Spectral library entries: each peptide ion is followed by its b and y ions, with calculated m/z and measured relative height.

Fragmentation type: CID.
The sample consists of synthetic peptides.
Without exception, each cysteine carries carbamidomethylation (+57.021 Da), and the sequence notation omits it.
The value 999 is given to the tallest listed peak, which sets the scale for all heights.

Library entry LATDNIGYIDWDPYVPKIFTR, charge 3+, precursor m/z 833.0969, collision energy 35
m/z:268.66 | rel:5 | annotation:y4(2+)
m/z:276.17 | rel:5 | annotation:y2
m/z:286.18 | rel:22 | annotation:b3
m/z:332.71 | rel:24 | annotation:y5(2+)
m/z:381.24 | rel:31 | annotation:y6(2+)
m/z:401.20 | rel:28 | annotation:b4
m/z:423.24 | rel:25 | annotation:y3
m/z:512.30 | rel:13 | annotation:y8(2+)
m/z:515.25 | rel:41 | annotation:b5
m/z:536.32 | rel:30 | annotation:y4
m/z:560.83 | rel:93 | annotation:y9(2+)
m/z:618.34 | rel:68 | annotation:y10(2+)
m/z:628.33 | rel:76 | annotation:b6
m/z:664.41 | rel:38 | annotation:y5
m/z:685.35 | rel:73 | annotation:b7
m/z:711.38 | rel:183 | annotation:y11(2+)
m/z:761.47 | rel:196 | annotation:y6
m/z:768.90 | rel:153 | annotation:y12(2+)
m/z:825.44 | rel:76 | annotation:y13(2+)
m/z:848.41 | rel:34 | annotation:b8
m/z:860.54 | rel:54 | annotation:y7
m/z:906.97 | rel:128 | annotation:y14(2+)
m/z:935.48 | rel:999 | annotation:y15(2+)
m/z:961.50 | rel:70 | annotation:b9
m/z:981.49 | rel:49 | annotation:b17(2+)
m/z:1049.04 | rel:85 | annotation:y17(2+)
m/z:1076.53 | rel:52 | annotation:b10
m/z:1106.56 | rel:115 | annotation:y18(2+)
m/z:1111.56 | rel:28 | annotation:b19(2+)
m/z:1120.65 | rel:88 | annotation:y9
m/z:1162.09 | rel:78 | annotation:b20(2+)
m/z:1192.60 | rel:46 | annotation:y20(2+)
m/z:1235.68 | rel:20 | annotation:y10
m/z:1262.61 | rel:21 | annotation:b11
m/z:1377.63 | rel:16 | annotation:b12
m/z:1421.76 | rel:35 | annotation:y11
m/z:1474.68 | rel:3 | annotation:b13
m/z:1536.78 | rel:20 | annotation:y12
m/z:1637.75 | rel:3 | annotation:b14
m/z:1649.87 | rel:2 | annotation:y13

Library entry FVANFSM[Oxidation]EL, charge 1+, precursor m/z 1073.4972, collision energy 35
m/z:318.18 | rel:6 | annotation:b3
m/z:408.18 | rel:125 | annotation:y3
m/z:432.22 | rel:59 | annotation:b4
m/z:495.21 | rel:185 | annotation:y4
m/z:579.29 | rel:411 | annotation:b5
m/z:642.28 | rel:256 | annotation:y5
m/z:666.32 | rel:140 | annotation:b6
m/z:756.32 | rel:437 | annotation:y6
m/z:813.36 | rel:312 | annotation:b7
m/z:827.36 | rel:672 | annotation:y7
m/z:926.43 | rel:30 | annotation:y8
m/z:942.40 | rel:999 | annotation:b8

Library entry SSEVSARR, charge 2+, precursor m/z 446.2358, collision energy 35
m/z:175.07 | rel:664 | annotation:b2
m/z:175.12 | rel:664 | annotation:y1
m/z:245.15 | rel:92 | annotation:y4(2+)
m/z:294.68 | rel:999 | annotation:y5(2+)
m/z:304.11 | rel:241 | annotation:b3
m/z:331.22 | rel:107 | annotation:y2
m/z:359.18 | rel:239 | annotation:b7(2+)
m/z:359.20 | rel:239 | annotation:y6(2+)
m/z:402.26 | rel:371 | annotation:y3
m/z:402.72 | rel:371 | annotation:y7(2+)
m/z:403.18 | rel:316 | annotation:b4
m/z:489.29 | rel:255 | annotation:y4
m/z:490.21 | rel:111 | annotation:b5
m/z:561.25 | rel:133 | annotation:b6
m/z:588.36 | rel:129 | annotation:y5
m/z:717.35 | rel:572 | annotation:b7
m/z:717.40 | rel:572 | annotation:y6
m/z:804.43 | rel:33 | annotation:y7

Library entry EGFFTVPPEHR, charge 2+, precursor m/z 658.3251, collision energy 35
m/z:187.07 | rel:1 | annotation:b2
m/z:312.18 | rel:23 | annotation:y2
m/z:318.17 | rel:9 | annotation:y5(2+)
m/z:334.14 | rel:21 | annotation:b3
m/z:367.70 | rel:2 | annotation:y6(2+)
m/z:418.22 | rel:3 | annotation:y7(2+)
m/z:441.22 | rel:5 | annotation:y3
m/z:481.21 | rel:12 | annotation:b4
m/z:491.76 | rel:27 | annotation:y8(2+)
m/z:538.27 | rel:27 | annotation:y4
m/z:565.29 | rel:27 | annotation:y9(2+)
m/z:571.27 | rel:3 | annotation:b10(2+)
m/z:582.26 | rel:22 | annotation:b5
m/z:593.80 | rel:14 | annotation:y10(2+)
m/z:635.33 | rel:999 | annotation:y5
m/z:681.32 | rel:70 | annotation:b6
m/z:734.39 | rel:108 | annotation:y6
m/z:778.38 | rel:5 | annotation:b7
m/z:835.44 | rel:96 | annotation:y7
m/z:875.43 | rel:1 | annotation:b8
m/z:982.51 | rel:34 | annotation:y8
m/z:1004.47 | rel:8 | annotation:b9
m/z:1129.58 | rel:1 | annotation:y9
m/z:1141.53 | rel:8 | annotation:b10
m/z:1186.60 | rel:1 | annotation:y10

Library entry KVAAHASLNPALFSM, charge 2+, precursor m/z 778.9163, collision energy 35
m/z:228.17 | rel:2 | annotation:b2
m/z:237.09 | rel:14 | annotation:y2
m/z:299.21 | rel:5 | annotation:b3
m/z:333.19 | rel:1 | annotation:b7(2+)
m/z:370.24 | rel:13 | annotation:b4
m/z:384.16 | rel:48 | annotation:y3
m/z:446.75 | rel:10 | annotation:b9(2+)
m/z:495.28 | rel:11 | annotation:b10(2+)
m/z:497.24 | rel:23 | annotation:y4
m/z:507.30 | rel:37 | annotation:b5
m/z:530.80 | rel:73 | annotation:b11(2+)
m/z:568.28 | rel:12 | annotation:y5
m/z:578.34 | rel:90 | annotation:b6
m/z:587.34 | rel:298 | annotation:b12(2+)
m/z:594.30 | rel:10 | annotation:y11(2+)
m/z:660.87 | rel:999 | annotation:b13(2+)
m/z:665.33 | rel:248 | annotation:y6
m/z:665.33 | rel:248 | annotation:y13(2+)
m/z:665.37 | rel:248 | annotation:b7
m/z:704.39 | rel:588 | annotation:b14(2+)
m/z:778.46 | rel:1 | annotation:b8
m/z:779.38 | rel:1 | annotation:y7
m/z:892.46 | rel:292 | annotation:y8
m/z:892.50 | rel:292 | annotation:b9
m/z:979.49 | rel:28 | annotation:y9
m/z:989.55 | rel:12 | annotation:b10
m/z:1050.53 | rel:23 | annotation:y10
m/z:1060.59 | rel:109 | annotation:b11
m/z:1173.67 | rel:219 | annotation:b12
m/z:1187.59 | rel:19 | annotation:y11
m/z:1258.62 | rel:12 | annotation:y12
m/z:1320.74 | rel:17 | annotation:b13
m/z:1329.66 | rel:9 | annotation:y13
m/z:1407.77 | rel:1 | annotation:b14
m/z:1428.73 | rel:6 | annotation:y14

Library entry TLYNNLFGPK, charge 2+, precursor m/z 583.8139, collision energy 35
m/z:215.14 | rel:152 | annotation:b2
m/z:244.17 | rel:14 | annotation:y2
m/z:281.17 | rel:1 | annotation:y5(2+)
m/z:301.19 | rel:112 | annotation:y3
m/z:338.19 | rel:1 | annotation:y6(2+)
m/z:378.20 | rel:49 | annotation:b3
m/z:395.22 | rel:1 | annotation:y7(2+)
m/z:448.26 | rel:81 | annotation:y4
m/z:476.75 | rel:486 | annotation:y8(2+)
m/z:492.25 | rel:25 | annotation:b4
m/z:533.29 | rel:55 | annotation:y9(2+)
m/z:561.34 | rel:56 | annotation:y5
m/z:606.29 | rel:12 | annotation:b5
m/z:675.38 | rel:101 | annotation:y6
m/z:719.37 | rel:18 | annotation:b6
m/z:789.43 | rel:260 | annotation:y7
m/z:866.44 | rel:28 | annotation:b7
m/z:923.46 | rel:6 | annotation:b8
m/z:952.49 | rel:999 | annotation:y8
m/z:1020.51 | rel:2 | annotation:b9
m/z:1065.57 | rel:4 | annotation:y9

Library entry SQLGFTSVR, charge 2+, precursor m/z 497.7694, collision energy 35
m/z:175.12 | rel:27 | annotation:y1
m/z:216.10 | rel:505 | annotation:b2
m/z:274.19 | rel:25 | annotation:y2
m/z:305.17 | rel:3 | annotation:y5(2+)
m/z:329.18 | rel:274 | annotation:b3
m/z:333.68 | rel:3 | annotation:y6(2+)
m/z:361.22 | rel:83 | annotation:y3
m/z:386.20 | rel:61 | annotation:b4
m/z:390.22 | rel:23 | annotation:y7(2+)
m/z:454.25 | rel:23 | annotation:y8(2+)
m/z:462.27 | rel:226 | annotation:y4
m/z:533.27 | rel:101 | annotation:b5
m/z:609.34 | rel:155 | annotation:y5
m/z:634.32 | rel:41 | annotation:b6
m/z:666.36 | rel:871 | annotation:y6
m/z:721.35 | rel:18 | annotation:b7
m/z:779.44 | rel:999 | annotation:y7
m/z:820.42 | rel:16 | annotation:b8
m/z:907.50 | rel:1 | annotation:y8